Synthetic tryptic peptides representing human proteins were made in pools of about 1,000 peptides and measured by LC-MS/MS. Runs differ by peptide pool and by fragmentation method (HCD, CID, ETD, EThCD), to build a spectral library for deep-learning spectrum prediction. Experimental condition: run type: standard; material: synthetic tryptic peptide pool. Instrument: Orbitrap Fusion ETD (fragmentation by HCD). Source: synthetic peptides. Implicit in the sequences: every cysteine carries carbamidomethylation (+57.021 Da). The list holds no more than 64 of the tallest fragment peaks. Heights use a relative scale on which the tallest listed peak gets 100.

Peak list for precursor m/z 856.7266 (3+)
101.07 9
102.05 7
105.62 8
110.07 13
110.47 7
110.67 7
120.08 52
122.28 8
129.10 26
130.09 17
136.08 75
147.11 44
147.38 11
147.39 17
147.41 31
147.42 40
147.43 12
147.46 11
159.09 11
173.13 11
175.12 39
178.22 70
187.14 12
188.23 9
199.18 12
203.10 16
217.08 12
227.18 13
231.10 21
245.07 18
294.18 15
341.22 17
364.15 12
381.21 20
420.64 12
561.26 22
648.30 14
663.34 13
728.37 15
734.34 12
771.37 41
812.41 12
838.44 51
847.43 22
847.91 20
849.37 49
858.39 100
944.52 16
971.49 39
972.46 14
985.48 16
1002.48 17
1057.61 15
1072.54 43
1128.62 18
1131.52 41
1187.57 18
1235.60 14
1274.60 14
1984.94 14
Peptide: TENTGKEIEEYSDTLSNFESFK, 99%
Mods: none; Molecular formula: C111H166N26O44; Monoisotopic mass: 2567.1551 Da; Mass error: +1.1 ppm; Matched intensity: 46%; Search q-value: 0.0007; Measured neutral mass: 2567.158 Da; Order taken from the database: T1-E2, N3-E9, N17-E19
Marked peaks: [(858.39, "y7"), (136.08, "imm. Y"), (120.08, "imm. F"), (147.11, "y1"), (1072.54, "y9"), (771.37, "y6"), (1131.52, "b10"), (971.49, "y8"), (129.10, "y1-H2O"), (231.10, "b2"), (381.21, "y3"), (1187.57, "y10"), (1002.48, "b9"), (130.09, "y1-NH3"), (203.10, "a2"), (294.18, "y2"), (1274.60, "y11"), (217.08, "int. DT"), (364.15, "int. FES"), (102.05, "imm. E")]